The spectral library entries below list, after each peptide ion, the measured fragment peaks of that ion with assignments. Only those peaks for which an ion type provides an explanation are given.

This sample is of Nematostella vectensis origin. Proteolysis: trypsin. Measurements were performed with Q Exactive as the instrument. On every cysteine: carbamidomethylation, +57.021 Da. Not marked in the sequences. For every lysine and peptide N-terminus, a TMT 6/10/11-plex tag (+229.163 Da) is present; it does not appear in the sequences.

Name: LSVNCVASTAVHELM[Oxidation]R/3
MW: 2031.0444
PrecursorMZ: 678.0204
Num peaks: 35
102.055 118 immonium E
110.071 373 immonium H
133.043 606 immonium C(cam)
175.119 274 y1
230.169 250 tag ion
258.155 45 y2-CH4SO
315.258 50 a1
343.252 126 b1
371.239 111 y3-CH4SO
430.285 258 b2
500.281 189 y4-CH4SO
501.359 68 a3
511.342 86 b3-H2O
529.353 477 b3
564.278 87 y4
637.339 580 y5-CH4SO
643.395 903 b4
701.336 282 y5
736.407 279 y6-CH4SO
775.429 172 a5
800.405 80 y6
803.424 999 b5
807.443 244 y7-CH4SO
871.440 46 y7
874.498 61 a6
902.494 126 b6
908.491 208 y8-CH4SO
973.532 176 b7
995.523 371 y9-CH4SO
1042.550 53 b8-H2O
1059.520 84 y9
1060.552 52 b8
1066.559 431 y10-CH4SO
1130.558 73 y10
1165.627 47 y11-CH4SO
Conf.: confident, 99%

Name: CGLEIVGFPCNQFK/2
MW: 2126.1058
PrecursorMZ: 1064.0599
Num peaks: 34
101.071 31 immonium Q
120.081 73 immonium F
230.170 999 tag ion
258.090 52 int. PC
362.205 133 a1
372.132 52 int. PCN
376.275 431 y1
390.200 234 b1
447.221 178 b2
500.191 73 int. PCNQ
523.343 226 y2
532.310 167 a3
560.305 238 b3
634.376 33 y3-NH3
651.399 83 y3
661.353 129 a4
689.347 813 b4
765.444 91 y4
774.436 100 a5
802.431 455 b5
873.501 38 a6
901.499 272 b6
925.475 30 y5
958.520 273 b7
1005.499 50 y6-NH3
1022.526 548 y6
1055.549 52 prec-NH3(2+)
1077.595 118 a8
1105.587 205 b8
1169.594 72 y7
1209.594 29 y8-NH3
1226.616 226 y8
1325.684 109 y9
1438.764 31 y10
Conf.: confident, 99%

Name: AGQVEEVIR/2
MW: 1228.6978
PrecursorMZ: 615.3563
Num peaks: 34
102.055 172 immonium E
112.086 38 immonium R-NH3
158.092 121 y1-NH3
175.119 999 y1
185.164 38 int. VI-CO
213.158 27 int. VI
229.117 51 int. VE
230.170 782 tag ion
259.092 74 int. EE
271.176 188 y2-NH3
273.212 163 a1
288.202 57 y2
301.206 184 b1
340.150 24 int. VEE-H2O
358.160 50 int. VEE
358.227 64 b2
370.244 27 y3-NH3
387.271 243 y3
458.293 49 a3
486.286 269 b3
516.314 182 y4
557.359 81 a4
585.354 240 b4
645.354 65 y5
686.401 50 a5
714.396 303 b5
744.424 69 y6
815.444 120 a6
843.438 757 b6
872.482 26 y7
914.513 94 a7
929.503 258 y8
942.507 437 b7
1055.590 122 b8
Conf.: confident, 99%

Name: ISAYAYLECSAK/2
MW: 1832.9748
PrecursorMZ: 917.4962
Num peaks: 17
102.055 47 immonium E
133.043 57 immonium C(cam)
136.075 138 immonium Y
230.169 999 tag ion
315.258 84 a1
343.253 108 b1
376.274 312 y1
430.284 47 b2
473.327 38 a3
501.321 68 b3
534.342 76 y3
664.386 50 b4
694.367 48 y4
735.419 55 b5
823.412 46 y5
898.479 37 b6
1170.592 32 y8
Conf.: confident, 99%

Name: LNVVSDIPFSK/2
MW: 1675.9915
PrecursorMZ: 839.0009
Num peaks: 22
120.080 35 immonium F
186.123 24 int. NV-CO
214.118 33 int. NV
230.169 999 tag ion
315.257 203 a1
343.252 392 b1
359.247 18 y1-NH3
376.274 227 y1
429.299 22 a2
457.295 232 b2
463.306 127 y2
528.369 76 a3
556.362 173 b3
610.372 18 y3
627.436 27 a4
655.430 88 b4
707.425 342 y4
820.509 106 y5
857.489 259 b6
970.572 38 b7
1022.565 41 y7
1121.631 27 y8
Conf.: confident, 99%